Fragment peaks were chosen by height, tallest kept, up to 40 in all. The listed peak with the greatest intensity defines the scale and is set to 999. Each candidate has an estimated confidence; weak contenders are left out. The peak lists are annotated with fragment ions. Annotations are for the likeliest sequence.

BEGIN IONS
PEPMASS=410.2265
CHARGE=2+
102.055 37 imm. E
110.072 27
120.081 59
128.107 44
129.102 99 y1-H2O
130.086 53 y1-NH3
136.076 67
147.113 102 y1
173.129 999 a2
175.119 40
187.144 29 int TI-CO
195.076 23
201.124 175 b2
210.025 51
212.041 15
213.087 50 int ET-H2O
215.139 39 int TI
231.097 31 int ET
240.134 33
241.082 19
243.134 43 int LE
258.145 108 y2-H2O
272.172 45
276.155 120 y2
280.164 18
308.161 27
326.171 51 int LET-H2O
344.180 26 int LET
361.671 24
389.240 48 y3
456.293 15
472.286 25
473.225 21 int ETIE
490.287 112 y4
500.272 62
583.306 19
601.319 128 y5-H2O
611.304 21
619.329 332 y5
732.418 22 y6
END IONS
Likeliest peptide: SLETIEK (uncertain, 50%); SLETLEK (uncertain, 50%)

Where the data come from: Species listed for the study: Homo sapiens and Burkholderia thailandensis. Sample conditions: extract: total lysate (input); fraction: gel band 10. Protease: trypsin. MS used: Q Exactive.